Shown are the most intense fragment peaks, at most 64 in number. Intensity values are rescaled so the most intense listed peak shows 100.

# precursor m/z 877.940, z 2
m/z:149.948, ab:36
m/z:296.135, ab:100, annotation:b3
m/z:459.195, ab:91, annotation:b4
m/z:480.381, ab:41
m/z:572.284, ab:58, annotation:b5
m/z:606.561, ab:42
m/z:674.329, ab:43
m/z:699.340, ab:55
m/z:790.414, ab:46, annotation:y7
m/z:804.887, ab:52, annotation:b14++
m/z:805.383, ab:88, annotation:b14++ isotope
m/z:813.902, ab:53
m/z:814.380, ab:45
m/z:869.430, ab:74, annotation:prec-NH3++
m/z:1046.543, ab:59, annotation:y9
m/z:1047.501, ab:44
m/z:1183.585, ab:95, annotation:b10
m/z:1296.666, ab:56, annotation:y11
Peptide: TGHYLHQQFAGRPDK
How sure: very high, 99%
Other candidates: none found
Modified residues: none; Theoretical neutral mass: 1753.8649 Da; Explained intensity: 67%; Bond coverage: 7 of 14; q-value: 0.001

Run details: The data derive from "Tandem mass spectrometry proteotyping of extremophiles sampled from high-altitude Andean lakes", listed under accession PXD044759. Sample conditions: organism: unclassified Chromatiaceae bacterium; strain: isolate SS13; material: cells. The protease used was trypsin. The spectra were recorded on Q Exactive HF.